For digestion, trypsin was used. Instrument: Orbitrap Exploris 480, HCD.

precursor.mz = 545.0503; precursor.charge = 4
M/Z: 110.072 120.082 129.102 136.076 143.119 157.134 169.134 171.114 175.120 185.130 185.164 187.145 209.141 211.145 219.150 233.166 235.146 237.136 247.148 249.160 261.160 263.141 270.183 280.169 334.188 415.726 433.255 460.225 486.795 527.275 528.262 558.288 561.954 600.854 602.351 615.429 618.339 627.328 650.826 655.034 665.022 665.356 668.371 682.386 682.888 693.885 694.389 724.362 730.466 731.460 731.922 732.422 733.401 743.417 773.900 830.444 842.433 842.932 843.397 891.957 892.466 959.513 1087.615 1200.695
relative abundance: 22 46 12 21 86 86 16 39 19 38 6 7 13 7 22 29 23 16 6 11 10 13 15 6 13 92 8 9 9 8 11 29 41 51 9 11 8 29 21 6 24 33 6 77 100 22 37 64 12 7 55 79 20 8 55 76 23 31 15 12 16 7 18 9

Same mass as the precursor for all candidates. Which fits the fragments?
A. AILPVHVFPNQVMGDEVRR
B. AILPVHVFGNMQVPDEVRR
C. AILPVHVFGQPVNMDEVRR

Which one? C, AILPVHVFGQPVNMDEVRR. Matched b and y ions stand at 12 for A, 12 for B and 14 for C.

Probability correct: 99%
Matched peaks: imm. H (110.072), imm. F (120.082), a2 (157.134), y1 (175.120), b2 (185.130), y4^2+ (280.169), PVH internal (334.188), PVHV internal (433.255), y7^2+ (460.225), y9^2+ (558.288), y14^3+ (561.954), y16^3+ (627.328), y11^2+ (650.826), y17^3+ (665.022), y17^3+ M+1 (665.356), y12^2+ (724.362), b7 (730.466), y13^2+ (773.900), y14^2+ (842.433), y14^2+ M+1 (842.932), y15^2+ (891.957), y15^2+ M+1 (892.466)
Another precursor seems to contribute: GIVYIDEIDKIARK [z=3] - b2 (171.114), b3 (270.183), y5 (615.429), y9 (1087.615), y10 (1200.695)